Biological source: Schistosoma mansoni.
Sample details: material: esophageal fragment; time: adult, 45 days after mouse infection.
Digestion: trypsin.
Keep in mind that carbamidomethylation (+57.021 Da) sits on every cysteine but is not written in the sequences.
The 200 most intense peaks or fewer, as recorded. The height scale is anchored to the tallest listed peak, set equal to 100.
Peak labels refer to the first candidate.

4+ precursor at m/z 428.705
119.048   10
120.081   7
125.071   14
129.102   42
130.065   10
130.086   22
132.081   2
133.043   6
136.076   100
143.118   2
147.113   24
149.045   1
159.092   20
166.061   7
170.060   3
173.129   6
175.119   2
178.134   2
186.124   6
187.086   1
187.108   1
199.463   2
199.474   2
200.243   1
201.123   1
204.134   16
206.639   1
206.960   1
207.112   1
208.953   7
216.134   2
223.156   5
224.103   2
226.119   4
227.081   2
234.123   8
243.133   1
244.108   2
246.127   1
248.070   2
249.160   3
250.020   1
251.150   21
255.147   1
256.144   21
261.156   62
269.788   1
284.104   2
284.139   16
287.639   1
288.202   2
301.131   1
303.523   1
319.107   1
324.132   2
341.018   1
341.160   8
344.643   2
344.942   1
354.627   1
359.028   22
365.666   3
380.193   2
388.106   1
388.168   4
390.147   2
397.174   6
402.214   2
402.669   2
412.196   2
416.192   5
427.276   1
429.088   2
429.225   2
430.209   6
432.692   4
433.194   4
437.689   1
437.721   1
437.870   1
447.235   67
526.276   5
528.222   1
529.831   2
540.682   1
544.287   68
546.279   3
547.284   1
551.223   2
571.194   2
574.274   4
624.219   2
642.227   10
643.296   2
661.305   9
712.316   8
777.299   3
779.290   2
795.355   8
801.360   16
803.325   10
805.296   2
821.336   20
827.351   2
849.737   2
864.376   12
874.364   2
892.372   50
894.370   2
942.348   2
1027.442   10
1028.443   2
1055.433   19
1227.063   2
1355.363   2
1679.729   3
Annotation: imm(Y) 136.076, y5 544.287, y4 447.235, y3 261.156, b8 892.372, y1-18 129.102, y1 147.113, y1-17 130.086, PW-28 internal 256.144, b2 251.150, b7 821.336, imm(W) 159.092, b9 1055.433, PW internal 284.139, y2 204.134, a8 864.376, a9 1027.442, b7-18 803.325, b6 661.305, PWG internal 341.160, y2-18 186.124, imm(C(cam)) 133.043, a2 223.156, b5 574.274, a5 546.279, a9 isotope 1028.443, b8-18 874.364, b6-18 643.296, y4-18 429.225, HEG internal 324.132, SC internal 248.070, b3 380.193, WG internal 244.108, b9^2 528.222, SCA internal 319.107, y8-17^2 437.721, y2-17 187.108, b5^2 287.639, b8-18^2 437.689, WGG internal 301.131, a5 isotope 547.284
Possible sequences:
  LHEGHSCAYLPWGGK 99%
Formula: C77H110N22O21S
Intensity explained: 72%
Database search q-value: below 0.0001
From protein: DUF3421 domain-containing protein (A0A3Q0KSA4)
Position in protein: 126-140
Observed mass: 1710.791 Da